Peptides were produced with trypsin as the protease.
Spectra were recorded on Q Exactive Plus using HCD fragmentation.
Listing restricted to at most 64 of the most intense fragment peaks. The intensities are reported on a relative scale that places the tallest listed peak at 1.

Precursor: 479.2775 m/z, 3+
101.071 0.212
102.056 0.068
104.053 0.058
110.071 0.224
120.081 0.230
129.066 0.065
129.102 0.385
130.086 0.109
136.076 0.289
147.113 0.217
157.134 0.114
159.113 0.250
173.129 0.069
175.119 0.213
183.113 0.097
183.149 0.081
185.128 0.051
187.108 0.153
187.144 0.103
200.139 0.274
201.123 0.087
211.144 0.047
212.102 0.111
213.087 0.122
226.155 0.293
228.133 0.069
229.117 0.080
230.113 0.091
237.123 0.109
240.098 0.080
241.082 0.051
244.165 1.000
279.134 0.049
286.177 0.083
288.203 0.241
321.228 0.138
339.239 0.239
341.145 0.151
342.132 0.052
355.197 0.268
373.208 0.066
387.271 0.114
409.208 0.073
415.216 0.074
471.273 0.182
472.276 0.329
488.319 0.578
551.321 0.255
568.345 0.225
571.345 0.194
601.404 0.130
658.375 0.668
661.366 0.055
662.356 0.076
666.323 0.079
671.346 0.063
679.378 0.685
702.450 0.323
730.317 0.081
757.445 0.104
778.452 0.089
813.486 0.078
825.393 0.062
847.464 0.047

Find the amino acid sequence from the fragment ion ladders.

From precursor m/z 479.2775 and charge 3+, the neutral mass comes to 1434.811 Da.

y ions, from the C-terminus, starting at water plus a proton (19.018):
y1 147.113: +128.095 = K
y2 244.165: +97.052 = P
y3 373.208: +129.043 = E
y4 472.276: +99.068 = V
y5 571.345: +99.069 = V
y6 658.375: +87.030 = S
y7 757.445: +99.070 = V
Step from the final y ion to the whole peptide (MH+): 678.37 = a gap (residues unknown)

b-ion series, N-terminus onward, starting at 1.007 (a proton):
b2 226.155: +225.148 = a gap that could be K + P
b3 339.239: +113.084 = L/I
b5 551.321: +212.082 = a gap that could be D + P
b6 679.378: +128.057 = Q
b7 778.452: +99.074 = V

Together the steps give {225.148}L{212.082}QVSVVEPK, with each open stretch written as its mass. L stands for leucine or isoleucine, which have the same mass.

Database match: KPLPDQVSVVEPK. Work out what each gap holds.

225.148 Da is KP, whose residues add up to 225.148.
212.082 Da is PD, whose residues add up to 212.080.
The peptide's calculated mass is 1434.808 Da.

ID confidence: 0.99
Marked peaks:
244.165  y2
679.378  b6
658.375  y6
129.102  y1-H2O
472.276  y4
226.155  b2
200.139  internal QV-CO
355.197  y3-H2O
551.321  b5
339.239  b3
147.113  y1
101.071  immonium Q
571.345  y5
187.108  y3²⁺
341.145  internal PDQ
321.228  b3-H2O
213.087  internal PD
130.086  y1-NH3
757.445  y7
778.452  b7
201.123  internal VE-CO
286.177  y5²⁺
183.149  internal PL-CO
229.117  internal VE
662.356  b6-NH3
415.216  internal SVVE
228.133  internal QV
102.056  immonium E
373.208  y3
661.366  b6-H2O
847.464  b8-H2O
211.144  internal PL